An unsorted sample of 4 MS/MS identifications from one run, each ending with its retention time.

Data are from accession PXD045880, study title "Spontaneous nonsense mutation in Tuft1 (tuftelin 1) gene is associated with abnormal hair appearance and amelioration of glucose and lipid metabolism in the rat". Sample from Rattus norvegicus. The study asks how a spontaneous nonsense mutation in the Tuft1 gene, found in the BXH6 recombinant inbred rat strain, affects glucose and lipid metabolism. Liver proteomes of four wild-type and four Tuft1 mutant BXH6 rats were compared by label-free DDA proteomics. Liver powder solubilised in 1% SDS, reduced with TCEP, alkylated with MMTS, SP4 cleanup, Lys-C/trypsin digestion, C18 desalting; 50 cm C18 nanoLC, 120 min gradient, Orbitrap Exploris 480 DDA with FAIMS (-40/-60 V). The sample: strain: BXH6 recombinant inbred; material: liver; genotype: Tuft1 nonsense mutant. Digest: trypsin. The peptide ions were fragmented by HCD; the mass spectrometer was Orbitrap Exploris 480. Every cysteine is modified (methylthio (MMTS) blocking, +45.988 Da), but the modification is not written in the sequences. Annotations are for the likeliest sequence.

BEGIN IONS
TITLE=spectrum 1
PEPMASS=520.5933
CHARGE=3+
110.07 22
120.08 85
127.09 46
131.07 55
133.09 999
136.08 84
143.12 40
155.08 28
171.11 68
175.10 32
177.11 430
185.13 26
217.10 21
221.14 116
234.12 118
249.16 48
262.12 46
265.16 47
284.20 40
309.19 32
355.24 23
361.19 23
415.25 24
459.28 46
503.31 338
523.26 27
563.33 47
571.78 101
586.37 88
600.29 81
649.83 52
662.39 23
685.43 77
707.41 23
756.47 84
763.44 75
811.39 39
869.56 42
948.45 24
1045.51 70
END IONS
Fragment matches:
- 110.07: Imm-H
- 120.08: Imm-F
- 234.12: a2
- 262.12: b2
- 361.19: b3
- 523.26: y8++
- 571.78: y9++
- 600.29: y10++
- 649.83: y11++
- 811.39: y6
- 948.45: y7
- 1045.51: y8
Suggested sequence: NFVGPPHFQVICR (0.99)
Likely also present: VALAVALNLR [z=2] - b2 171.11, b3 284.20, b4 355.24, y5 586.37, y6 685.43, y7 756.47, y8 869.56
Recorded at 81.3 min

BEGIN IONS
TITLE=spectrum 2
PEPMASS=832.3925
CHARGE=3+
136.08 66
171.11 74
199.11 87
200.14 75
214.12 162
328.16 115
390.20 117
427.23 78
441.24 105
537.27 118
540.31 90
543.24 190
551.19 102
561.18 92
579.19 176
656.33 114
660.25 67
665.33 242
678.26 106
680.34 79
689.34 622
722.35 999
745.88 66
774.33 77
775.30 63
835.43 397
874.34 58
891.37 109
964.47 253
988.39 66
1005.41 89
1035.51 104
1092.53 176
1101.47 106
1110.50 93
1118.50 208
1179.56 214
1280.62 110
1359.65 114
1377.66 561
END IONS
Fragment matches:
- 171.11: internal GI
- 199.11: internal PT
- 214.12: internal VN
- 328.16: internal NVN
- 390.20: y4
- 427.23: internal VNVN
- 441.24: internal NVNI
- 537.27: y5
- 543.24: internal PTSGAE
- 551.19: a6
- 561.18: b6-H2O
- 579.19: b6
- 660.25: b7-H2O
- 665.33: y7
- 678.26: b7
- 680.34: y15-H2O++
- 689.34: y15++
- 722.35: y8
- 745.88: y16++
- 835.43: y9
- 874.34: b9-NH3
- 891.37: b9
- 964.47: y10
- 988.39: b10-NH3
- 1005.41: b10
- 1035.51: y11
- 1092.53: y12
- 1101.47: b11-NH3
- 1118.50: b11
- 1179.56: y13
- 1280.62: y14
- 1359.65: y15-H2O
- 1377.66: y15
Suggested sequence: GSDCGIVNVNIPTSGAEIGGAFGGEK (0.99)
Recorded at 105.9 min

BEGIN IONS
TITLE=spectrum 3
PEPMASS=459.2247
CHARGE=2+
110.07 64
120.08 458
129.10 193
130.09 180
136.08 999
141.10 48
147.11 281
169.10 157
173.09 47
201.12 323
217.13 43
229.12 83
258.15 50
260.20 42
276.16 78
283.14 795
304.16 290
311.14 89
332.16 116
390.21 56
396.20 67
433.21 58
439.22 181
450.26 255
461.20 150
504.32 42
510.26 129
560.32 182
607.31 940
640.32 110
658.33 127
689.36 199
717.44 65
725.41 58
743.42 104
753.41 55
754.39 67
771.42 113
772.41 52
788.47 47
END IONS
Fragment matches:
- 120.08: Imm-F
- 129.10: y1-H2O
- 130.09: y1-NH3
- 136.08: Imm-Y
- 141.10: internal PA-CO
- 147.11: y1
- 169.10: internal PA
- 258.15: y2-H2O
- 276.16: y2
- 283.14: a2
- 304.16: y5++
- 311.14: b2
- 332.16: internal PAY
- 439.22: y3
- 461.20: internal PAYE
- 510.26: y4
- 607.31: y5
Suggested sequence: YFPAYEK (0.99)
Recorded at 40.6 min

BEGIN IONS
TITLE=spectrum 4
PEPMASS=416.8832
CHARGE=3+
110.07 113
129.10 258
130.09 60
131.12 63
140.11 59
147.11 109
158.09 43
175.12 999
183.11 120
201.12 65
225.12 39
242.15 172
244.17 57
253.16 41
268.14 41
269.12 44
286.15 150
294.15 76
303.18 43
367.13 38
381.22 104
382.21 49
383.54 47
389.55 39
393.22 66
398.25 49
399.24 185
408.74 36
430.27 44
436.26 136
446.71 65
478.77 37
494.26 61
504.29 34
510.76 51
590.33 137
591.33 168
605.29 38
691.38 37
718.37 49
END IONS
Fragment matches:
- 129.10: y1-H2O
- 130.09: y1-NH3
- 147.11: y1
- 201.12: a2
- 294.15: y2
- 393.22: y3
- 430.27: y4-CH4SO
- 436.26: b4-H2O
- 446.71: y8++
- 478.77: y9-CH4SO++
- 494.26: y4
- 510.76: y9++
- 590.33: b6-H2O
- 691.38: b7-CH4SO
Suggested sequence: EVKPPGM[Oxidation]TVM[Oxidation]K (0.99)
Recorded at 22.5 min